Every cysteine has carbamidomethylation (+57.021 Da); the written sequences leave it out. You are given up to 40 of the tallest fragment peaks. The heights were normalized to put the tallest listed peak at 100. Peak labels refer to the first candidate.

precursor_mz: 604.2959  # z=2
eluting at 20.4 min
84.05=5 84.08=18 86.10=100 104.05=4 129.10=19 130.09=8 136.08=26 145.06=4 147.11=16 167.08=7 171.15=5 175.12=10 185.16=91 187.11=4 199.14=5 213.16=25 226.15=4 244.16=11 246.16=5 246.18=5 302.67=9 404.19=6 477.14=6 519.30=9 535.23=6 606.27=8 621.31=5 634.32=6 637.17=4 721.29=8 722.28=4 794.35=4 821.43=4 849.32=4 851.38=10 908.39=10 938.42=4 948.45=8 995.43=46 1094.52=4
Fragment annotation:
  147.11 y1
  246.18 y2
  519.30 y4
  634.32 y5
  794.35 y6
  851.38 y7
  908.39 y8
  995.43 y9
  213.16 b2
  849.32 b8
  129.10 y1-H2O
  130.09 y1-NH3
  185.16 a2
  145.06 int. SG
  187.11 int. VS
  84.08 immonium K-NH3
  86.10 immonium L/I
First choice: IVSGGCDCLVK
Match probability: 99%
Theoretical neutral mass: 1206.5737 Da
Bond coverage: 9 of 10
Neutral mass: 1206.577 Da
Order not shown by the fragments: I1-V2

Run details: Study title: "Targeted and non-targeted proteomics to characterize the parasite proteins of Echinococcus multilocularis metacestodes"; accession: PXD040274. Sample: Echinococcus multilocularis. The sample: material: metacestode vesicle tissue; method: nanoLC C18, Q Exactive, data-dependent label-free. Digestion protease: trypsin. These are HCD spectra.